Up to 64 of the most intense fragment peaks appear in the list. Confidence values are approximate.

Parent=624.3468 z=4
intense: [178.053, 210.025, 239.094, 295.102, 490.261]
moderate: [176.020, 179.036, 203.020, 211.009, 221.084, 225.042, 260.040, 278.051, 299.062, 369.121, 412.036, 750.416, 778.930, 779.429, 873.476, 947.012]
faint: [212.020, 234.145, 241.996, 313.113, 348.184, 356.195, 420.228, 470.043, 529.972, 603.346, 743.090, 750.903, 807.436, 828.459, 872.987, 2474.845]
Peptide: FKQHGIQVGPVRAPATGFIAANSK, 90%
PTMs: none
Elemental formula: C113H180N34O30
Mass error: -0.9 ppm
Cleavages seen: 9 of 23
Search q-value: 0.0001
Observed mass: 2493.358 Da
Annotation: y2 at 234.145, y3 at 348.184, b6++ at 356.195, b7++ at 420.228, y5 at 490.261, y6 at 603.346, y7 at 750.416, y16++ at 778.930, y16++ iso1 at 779.429, y8 at 807.436, y17++ at 828.459, b17++ at 872.987

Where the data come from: The study's record names Leishmania tarentolae and Trypanosoma cruzi cruzi. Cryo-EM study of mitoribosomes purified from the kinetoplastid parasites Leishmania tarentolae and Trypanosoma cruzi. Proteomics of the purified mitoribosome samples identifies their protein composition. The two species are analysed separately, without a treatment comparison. The peptides come from proteins digested with trypsin. The spectra were recorded on Q Exactive.